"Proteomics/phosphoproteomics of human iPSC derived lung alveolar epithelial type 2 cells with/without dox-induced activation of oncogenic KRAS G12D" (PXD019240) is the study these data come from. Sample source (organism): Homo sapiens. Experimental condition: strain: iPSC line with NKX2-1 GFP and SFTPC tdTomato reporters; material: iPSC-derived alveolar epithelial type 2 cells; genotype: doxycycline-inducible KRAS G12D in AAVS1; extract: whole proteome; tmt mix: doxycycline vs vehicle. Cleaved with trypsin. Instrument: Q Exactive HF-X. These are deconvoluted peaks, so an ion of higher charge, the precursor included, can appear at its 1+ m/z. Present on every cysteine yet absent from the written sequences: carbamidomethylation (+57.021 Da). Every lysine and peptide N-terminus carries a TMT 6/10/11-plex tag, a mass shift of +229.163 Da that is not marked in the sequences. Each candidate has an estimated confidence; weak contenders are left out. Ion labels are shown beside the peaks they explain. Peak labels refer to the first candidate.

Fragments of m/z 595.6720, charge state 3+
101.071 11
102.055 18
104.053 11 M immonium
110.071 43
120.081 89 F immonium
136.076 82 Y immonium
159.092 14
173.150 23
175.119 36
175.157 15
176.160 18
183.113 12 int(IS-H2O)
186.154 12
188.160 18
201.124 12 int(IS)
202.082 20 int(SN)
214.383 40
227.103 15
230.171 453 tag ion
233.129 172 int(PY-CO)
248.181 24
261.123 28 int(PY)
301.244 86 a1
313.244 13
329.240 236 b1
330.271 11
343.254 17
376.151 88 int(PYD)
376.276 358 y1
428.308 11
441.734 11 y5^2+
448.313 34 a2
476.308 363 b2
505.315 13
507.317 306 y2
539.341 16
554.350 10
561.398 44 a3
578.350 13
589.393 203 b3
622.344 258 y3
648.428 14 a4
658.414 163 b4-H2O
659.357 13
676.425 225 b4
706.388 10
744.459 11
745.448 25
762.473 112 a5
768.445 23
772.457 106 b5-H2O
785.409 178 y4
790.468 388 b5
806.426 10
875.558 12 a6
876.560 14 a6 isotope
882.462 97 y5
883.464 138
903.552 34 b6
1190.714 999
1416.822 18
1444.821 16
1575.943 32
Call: VFISNIPYDMK, 99%
Modified residues: only the fixed ones
Theoretical neutral mass: 1783.9948 Da
Error: -0.4 ppm
Matched intensity: 71%
Cleavages seen: 10 of 10
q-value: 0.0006
Species: Homo sapiens
Order not fixed by the main ion series: none